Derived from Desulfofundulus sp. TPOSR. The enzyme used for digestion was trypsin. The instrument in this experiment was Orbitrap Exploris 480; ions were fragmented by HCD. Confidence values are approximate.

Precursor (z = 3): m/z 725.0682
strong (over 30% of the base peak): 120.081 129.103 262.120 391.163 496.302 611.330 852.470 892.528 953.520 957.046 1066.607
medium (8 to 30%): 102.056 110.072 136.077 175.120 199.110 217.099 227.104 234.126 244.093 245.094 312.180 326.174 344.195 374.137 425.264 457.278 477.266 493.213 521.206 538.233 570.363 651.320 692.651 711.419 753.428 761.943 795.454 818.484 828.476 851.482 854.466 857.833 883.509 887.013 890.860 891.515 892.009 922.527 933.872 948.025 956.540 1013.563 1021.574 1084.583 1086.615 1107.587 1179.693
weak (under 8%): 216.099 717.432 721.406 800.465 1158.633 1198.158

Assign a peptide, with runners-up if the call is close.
{"FNEFITNKLLTGALDALHR": 0.99}

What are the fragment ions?
175.120: y1
312.180: y2
425.264: y3
496.302: y4
611.330: y5
795.454: y7
852.470: y8
953.520: y9
477.266: y9²⁺
1066.607: y10
1179.693: y11
711.419: y13²⁺
761.943: y14²⁺
818.484: y15²⁺
956.540: y17²⁺
1013.563: y18²⁺
262.120: b2
391.163: b3
538.233: b4
651.320: b5
1107.587: b9
753.428: y14-NH3²⁺
883.509: y16-NH3²⁺
948.025: y17-NH3²⁺
245.094: b2-NH3
374.137: b3-NH3
521.206: b4-NH3
234.126: a2
216.099: internal TN
244.093: internal NE
344.195: internal TNK
457.278: internal ITNK
102.056: imm. E
110.072: imm. H
120.081: imm. F
957.046: y17²⁺ iso1

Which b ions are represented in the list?
b2, b3, b4, b5 and b9.

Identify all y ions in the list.
y1, y2, y3, y4, y5, y7, y8, y9, y10, y11, y13, y14, y15, y17 and y18.

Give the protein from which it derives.
6,7-dimethyl-8-ribityllumazine synthase (ribH, A0A6N7IVU4, Desulfofundulus thermobenzoicus), residues 23 to 41 (other genes whose proteins hold it: 1).

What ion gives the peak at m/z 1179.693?
The identity of the m/z 1179.693 peak is y11: the last 11 residues (LLTGALDALHR), charge 1+.